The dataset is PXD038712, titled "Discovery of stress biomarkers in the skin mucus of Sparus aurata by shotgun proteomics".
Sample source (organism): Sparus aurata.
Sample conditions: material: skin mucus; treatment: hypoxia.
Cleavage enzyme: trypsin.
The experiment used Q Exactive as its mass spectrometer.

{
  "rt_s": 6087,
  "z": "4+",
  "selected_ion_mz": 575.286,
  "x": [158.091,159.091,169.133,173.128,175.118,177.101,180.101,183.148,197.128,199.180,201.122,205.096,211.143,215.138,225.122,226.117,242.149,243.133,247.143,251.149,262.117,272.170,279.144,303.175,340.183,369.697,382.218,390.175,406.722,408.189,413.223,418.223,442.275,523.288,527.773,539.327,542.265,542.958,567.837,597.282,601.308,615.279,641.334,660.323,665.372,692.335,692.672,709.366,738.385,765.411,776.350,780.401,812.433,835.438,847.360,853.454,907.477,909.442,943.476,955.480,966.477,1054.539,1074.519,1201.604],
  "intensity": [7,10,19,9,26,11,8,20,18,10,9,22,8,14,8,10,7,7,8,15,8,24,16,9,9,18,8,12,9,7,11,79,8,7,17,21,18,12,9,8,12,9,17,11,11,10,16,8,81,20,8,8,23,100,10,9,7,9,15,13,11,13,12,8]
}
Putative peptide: FGGQPQRPSVFMMPPVEHTR
Confidence: 0.99
Modified residues: none; Chemical formula: C102H156N30O27S2; Calculated monoisotopic mass: 2297.1198 Da; Explained intensity: 55%; Protein: Ig-like domain-containing protein (A0A671USN8); Location: 453-472; Taxon: Sparus aurata; Residues the ladder does not order: F1-G2, P5-V10, H18-T19
Assigned peaks: y1-NH3 at 158.091; internal-PV-CO at 169.133; y1 at 175.118; a2 at 177.101; internal-PV at 197.128; b2 at 205.096; internal-QP at 226.117; internal-VF at 247.143; b3 at 262.117; y6++ at 369.697; internal-PQR at 382.218; b4 at 390.175; y3 at 413.223; y7++ at 418.223; b10++ at 527.773; y4 at 542.265; b11++ at 601.308; y5 at 641.334; internal-PQRPSV at 665.372; y6 at 738.385; y7 at 835.438; y8 at 966.477; b10 at 1054.539; b11 at 1201.604